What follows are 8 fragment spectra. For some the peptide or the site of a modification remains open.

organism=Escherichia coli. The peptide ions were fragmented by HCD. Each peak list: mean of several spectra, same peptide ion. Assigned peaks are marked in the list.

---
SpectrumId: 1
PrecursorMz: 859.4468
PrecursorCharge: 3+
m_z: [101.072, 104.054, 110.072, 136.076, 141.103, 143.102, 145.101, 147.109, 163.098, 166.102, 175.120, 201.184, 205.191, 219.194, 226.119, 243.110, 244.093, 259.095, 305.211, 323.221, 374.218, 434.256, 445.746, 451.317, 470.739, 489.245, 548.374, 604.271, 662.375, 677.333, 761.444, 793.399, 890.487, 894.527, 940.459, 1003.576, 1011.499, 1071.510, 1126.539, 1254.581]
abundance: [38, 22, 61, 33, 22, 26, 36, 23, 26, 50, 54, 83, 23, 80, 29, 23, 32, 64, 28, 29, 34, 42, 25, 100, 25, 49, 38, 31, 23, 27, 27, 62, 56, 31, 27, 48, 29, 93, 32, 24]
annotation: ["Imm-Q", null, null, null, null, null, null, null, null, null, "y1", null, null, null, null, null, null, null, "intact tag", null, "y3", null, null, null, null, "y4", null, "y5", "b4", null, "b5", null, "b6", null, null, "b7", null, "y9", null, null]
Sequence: (+304.21)-TGQAVELFNQLPQELN(+0.98)DAQR
P(correct): 0.90
Could also be: nothing close

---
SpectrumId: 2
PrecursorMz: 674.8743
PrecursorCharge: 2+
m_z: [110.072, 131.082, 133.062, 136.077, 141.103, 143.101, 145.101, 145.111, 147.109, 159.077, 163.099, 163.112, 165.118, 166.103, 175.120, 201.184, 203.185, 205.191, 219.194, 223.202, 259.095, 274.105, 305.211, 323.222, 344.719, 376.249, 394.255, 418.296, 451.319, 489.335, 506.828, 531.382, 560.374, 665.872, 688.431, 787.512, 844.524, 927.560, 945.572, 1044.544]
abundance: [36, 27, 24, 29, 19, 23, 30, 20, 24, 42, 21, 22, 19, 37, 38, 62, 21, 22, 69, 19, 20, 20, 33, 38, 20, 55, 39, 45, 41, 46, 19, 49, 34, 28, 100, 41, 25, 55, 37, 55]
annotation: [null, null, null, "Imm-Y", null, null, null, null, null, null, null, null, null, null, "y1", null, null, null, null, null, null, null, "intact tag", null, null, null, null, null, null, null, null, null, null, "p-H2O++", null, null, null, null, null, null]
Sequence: (+304.21)-TEYLYLSR
P(correct): 0.60
Could also be: none of these, 0.40

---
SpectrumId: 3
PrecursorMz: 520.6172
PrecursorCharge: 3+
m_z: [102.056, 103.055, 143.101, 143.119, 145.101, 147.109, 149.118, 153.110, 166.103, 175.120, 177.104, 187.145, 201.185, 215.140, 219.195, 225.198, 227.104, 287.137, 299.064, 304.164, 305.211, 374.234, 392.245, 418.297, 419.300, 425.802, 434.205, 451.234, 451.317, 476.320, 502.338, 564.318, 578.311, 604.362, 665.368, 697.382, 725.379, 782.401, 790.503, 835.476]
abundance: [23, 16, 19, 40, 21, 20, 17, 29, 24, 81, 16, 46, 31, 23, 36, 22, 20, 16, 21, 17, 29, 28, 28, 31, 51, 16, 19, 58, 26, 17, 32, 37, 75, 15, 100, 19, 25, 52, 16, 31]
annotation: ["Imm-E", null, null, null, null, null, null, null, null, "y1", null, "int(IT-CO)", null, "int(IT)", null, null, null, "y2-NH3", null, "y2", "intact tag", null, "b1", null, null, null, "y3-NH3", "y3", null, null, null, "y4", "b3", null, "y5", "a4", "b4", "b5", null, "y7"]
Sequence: (+304.21)-SEGFGITLFER
P(correct): 0.99
Could also be: nothing close

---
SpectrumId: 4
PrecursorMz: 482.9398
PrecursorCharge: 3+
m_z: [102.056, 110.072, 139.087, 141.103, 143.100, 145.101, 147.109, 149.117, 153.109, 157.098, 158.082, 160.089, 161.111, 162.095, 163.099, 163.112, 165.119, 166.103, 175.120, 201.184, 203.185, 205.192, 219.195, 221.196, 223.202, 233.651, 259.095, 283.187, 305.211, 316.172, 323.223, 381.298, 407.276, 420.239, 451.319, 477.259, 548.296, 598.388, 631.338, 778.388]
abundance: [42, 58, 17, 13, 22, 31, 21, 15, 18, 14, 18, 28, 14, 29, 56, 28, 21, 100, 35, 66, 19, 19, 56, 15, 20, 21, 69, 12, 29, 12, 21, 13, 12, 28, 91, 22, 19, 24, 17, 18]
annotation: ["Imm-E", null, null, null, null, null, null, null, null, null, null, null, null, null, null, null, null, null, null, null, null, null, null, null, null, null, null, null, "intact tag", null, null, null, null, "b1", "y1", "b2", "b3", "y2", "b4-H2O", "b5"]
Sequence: (+304.21)-N(+0.98)GATEAFK(+304.21)
P(correct): 0.99
Could also be: nothing close

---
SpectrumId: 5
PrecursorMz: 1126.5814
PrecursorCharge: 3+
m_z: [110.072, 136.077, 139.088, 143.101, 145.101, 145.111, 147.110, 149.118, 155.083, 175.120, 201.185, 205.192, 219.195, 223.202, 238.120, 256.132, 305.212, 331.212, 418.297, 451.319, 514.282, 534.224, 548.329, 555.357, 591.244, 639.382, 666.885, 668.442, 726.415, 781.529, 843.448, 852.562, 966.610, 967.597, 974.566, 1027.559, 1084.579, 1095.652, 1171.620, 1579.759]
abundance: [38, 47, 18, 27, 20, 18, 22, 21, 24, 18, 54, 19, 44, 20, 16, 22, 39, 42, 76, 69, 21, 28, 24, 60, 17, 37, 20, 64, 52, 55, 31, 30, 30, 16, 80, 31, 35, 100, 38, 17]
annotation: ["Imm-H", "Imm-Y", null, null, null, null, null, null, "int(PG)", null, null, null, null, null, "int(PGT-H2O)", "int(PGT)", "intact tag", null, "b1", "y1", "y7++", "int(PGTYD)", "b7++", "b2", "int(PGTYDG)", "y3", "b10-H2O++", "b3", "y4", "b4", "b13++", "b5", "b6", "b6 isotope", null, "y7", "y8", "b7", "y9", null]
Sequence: (+304.21)-LHLIANEPGTYDGISASYSGPGFSGMK(+304.21)
P(correct): 0.99
Could also be: nothing close

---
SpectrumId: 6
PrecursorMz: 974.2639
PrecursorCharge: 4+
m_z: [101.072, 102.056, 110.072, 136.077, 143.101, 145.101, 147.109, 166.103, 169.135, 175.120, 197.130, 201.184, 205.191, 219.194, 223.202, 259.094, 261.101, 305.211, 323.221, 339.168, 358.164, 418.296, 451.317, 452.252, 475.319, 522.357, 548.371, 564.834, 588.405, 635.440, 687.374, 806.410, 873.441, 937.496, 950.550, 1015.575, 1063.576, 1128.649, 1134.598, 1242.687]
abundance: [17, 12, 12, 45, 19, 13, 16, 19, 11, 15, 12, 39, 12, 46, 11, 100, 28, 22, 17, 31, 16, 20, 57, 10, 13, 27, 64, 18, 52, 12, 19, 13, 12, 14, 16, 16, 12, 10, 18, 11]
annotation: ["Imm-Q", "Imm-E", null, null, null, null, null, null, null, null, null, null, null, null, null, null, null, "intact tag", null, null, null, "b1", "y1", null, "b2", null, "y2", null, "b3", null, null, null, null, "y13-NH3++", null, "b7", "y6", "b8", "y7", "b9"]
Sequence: (+304.21)-LGLPTDNLNMLSETSIEQIC(+57.02)LIAEEEQPK(+304.21)
P(correct): 0.90
Could also be: nothing close

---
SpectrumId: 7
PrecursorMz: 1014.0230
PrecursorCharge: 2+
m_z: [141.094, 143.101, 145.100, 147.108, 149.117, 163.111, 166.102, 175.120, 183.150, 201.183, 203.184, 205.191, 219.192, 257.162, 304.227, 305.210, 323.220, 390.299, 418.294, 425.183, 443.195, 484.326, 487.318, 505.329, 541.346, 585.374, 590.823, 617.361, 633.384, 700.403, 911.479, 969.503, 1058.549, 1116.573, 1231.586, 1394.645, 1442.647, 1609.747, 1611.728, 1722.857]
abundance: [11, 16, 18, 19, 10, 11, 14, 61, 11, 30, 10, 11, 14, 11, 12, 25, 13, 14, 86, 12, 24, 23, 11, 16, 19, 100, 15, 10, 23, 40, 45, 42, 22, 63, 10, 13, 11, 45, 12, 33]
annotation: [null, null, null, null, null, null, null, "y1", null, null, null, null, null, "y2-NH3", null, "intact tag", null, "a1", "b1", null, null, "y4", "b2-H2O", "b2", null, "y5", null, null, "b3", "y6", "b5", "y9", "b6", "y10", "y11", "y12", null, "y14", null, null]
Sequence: (+304.21)-LSQYDFPGDDTPIVR
P(correct): 0.99
Could also be: nothing close

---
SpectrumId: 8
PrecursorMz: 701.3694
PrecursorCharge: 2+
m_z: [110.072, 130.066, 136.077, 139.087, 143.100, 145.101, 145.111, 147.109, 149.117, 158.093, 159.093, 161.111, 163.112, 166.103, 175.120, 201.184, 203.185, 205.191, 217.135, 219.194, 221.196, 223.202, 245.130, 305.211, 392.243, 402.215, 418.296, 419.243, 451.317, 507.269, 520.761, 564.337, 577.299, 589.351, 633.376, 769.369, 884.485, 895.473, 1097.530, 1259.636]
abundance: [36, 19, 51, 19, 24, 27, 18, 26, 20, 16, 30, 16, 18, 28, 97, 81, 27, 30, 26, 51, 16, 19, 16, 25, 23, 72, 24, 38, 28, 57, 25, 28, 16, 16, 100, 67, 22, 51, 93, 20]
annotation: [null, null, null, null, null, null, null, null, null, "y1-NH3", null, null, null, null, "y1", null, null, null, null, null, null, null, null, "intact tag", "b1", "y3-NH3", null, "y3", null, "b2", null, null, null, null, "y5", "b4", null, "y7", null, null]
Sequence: (+304.21)-SDFDLTPFR
P(correct): 0.99
Could also be: nothing close